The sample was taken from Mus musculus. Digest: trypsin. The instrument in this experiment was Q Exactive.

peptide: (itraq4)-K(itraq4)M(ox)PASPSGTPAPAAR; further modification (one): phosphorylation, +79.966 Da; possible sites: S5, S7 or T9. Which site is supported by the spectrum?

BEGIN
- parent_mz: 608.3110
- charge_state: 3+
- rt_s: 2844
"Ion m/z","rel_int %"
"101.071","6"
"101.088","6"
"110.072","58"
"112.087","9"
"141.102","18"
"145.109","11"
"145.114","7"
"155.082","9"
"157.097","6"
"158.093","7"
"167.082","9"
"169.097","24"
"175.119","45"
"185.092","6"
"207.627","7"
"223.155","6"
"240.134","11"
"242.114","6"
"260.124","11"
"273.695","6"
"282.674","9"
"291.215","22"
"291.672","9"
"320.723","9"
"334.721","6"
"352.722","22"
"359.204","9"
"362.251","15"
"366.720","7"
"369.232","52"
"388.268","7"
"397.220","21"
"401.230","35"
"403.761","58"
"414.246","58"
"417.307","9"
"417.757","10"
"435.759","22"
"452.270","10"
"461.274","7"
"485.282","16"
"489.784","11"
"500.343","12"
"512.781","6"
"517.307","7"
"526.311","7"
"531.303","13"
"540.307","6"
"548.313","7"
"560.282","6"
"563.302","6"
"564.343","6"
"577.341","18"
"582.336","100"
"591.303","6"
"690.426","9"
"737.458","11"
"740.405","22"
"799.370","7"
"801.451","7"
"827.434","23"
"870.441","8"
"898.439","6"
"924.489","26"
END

Modified at S5: (itraq4)-K(itraq4)M(ox)PAS(ph)PSGTPAPAAR. On the basis of y9 at 827.434 and y10 at 924.489, the site that fits is S5, not S7. There is a fit between y9 at 827.434 and y10 at 924.489 and S5, and none between y9 at 827.434 and y10 at 924.489 and T9.

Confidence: very high, 99%
Labelled peaks: y1 = 175.119, y4 = 414.246, y4++ = 207.627, y5 = 485.282, y6 = 582.336, y6++ = 291.672, y8 = 740.405, y9 = 827.434, y10 = 924.489, b1 = 417.307, b2 = 564.343, b2++ = 282.674, b4++ = 366.720, y1-NH3 = 158.093, y4-NH3 = 397.220, b2-CH4SO = 500.343, b5-H3PO4 = 801.451, b5-H3PO4++ = 401.230, internal PA-CO = 141.102, internal PS-CO = 157.097, internal PS-H2O = 167.082, internal PA = 169.097, internal PS = 185.092, internal APA = 240.134, internal PSG = 242.114, imm. R-NH3 = 112.087, tag ion = 145.109